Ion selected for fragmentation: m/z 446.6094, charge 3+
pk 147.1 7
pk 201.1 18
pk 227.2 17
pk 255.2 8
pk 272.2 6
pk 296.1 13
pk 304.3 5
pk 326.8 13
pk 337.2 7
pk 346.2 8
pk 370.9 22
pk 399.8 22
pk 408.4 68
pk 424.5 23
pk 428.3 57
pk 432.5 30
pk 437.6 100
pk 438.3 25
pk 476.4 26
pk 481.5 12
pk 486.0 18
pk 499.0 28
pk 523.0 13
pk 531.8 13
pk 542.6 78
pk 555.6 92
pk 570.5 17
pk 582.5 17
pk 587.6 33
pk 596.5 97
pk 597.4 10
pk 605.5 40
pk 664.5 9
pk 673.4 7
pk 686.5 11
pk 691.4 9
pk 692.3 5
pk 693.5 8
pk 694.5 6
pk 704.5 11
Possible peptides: {"[Delta:H(2)C(2)]-DILKRPVITEK": "75%"}
Annotated peaks: {"b10^2": 596.5, "y9^2": 542.6, "b10-H2O^2": 587.6, "y10^3": 399.8, "y8^2": 486.0, "a2": 227.2, "b9^2": 531.8, "b5^2": 326.8, "b9-H2O^2": 523.0, "b8^2": 481.5, "y6": 686.5, "b2": 255.2, "y1": 147.1}

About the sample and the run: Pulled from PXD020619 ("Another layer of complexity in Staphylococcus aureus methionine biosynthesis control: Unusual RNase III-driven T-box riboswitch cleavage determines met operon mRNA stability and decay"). Sample from Staphylococcus aureus subsp. aureus str. Newman. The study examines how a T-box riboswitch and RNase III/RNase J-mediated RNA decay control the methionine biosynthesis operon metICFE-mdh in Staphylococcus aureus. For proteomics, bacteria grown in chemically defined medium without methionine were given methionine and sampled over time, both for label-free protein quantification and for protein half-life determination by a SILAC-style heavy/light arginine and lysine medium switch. Experimental condition: strain: Newman; material: cells; medium: chemically defined medium without methionine; treatment: methionine addition after methionine deprivation; dose: 10 mM methionine. The proteins underwent trypsin digestion. The fragment scans are low resolution (about ±0.5 m/z).